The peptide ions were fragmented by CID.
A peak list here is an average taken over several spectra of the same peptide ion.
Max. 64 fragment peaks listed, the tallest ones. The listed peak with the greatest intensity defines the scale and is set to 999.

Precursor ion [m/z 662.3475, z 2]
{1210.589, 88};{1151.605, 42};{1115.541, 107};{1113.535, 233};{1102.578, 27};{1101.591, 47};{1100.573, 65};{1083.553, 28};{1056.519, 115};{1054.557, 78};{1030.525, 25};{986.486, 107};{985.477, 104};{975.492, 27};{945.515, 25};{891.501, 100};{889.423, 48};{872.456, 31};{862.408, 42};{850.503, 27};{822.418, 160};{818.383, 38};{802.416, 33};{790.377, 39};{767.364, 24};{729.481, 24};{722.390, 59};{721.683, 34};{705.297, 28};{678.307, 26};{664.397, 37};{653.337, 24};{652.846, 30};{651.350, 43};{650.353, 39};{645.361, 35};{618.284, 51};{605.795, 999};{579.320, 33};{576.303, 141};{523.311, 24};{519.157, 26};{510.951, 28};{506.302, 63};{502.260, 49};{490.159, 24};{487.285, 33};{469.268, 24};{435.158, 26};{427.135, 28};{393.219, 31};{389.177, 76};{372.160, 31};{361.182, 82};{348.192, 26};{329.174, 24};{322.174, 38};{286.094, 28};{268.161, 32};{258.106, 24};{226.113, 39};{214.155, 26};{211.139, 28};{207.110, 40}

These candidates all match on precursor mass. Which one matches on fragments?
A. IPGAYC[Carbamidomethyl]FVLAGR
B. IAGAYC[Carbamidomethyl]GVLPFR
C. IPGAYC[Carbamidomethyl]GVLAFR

Answer: C
Matched b and y ions: 9 for A, 2 for B and 12 for C.

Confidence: firm
Fragment ions: y3 +AFR at 393.219, y4 +L at 506.302, y7 +C[Carbamidomethyl]GV at 822.418, y8 +Y at 985.477, y9 +A at 1056.519, y10 +G at 1113.535, y11 +P at 1210.589, y11^2+ at 605.795, b2 +IP at 211.139, b3 +G at 268.161, b5 +AY at 502.260, b8 +C[Carbamidomethyl]GV at 818.383, y6-17 at 645.361, a8 at 790.377, precursor-18^2+ at 653.337, internal PGA at 226.113, internal PGAY at 389.177, y8 iso1 at 986.486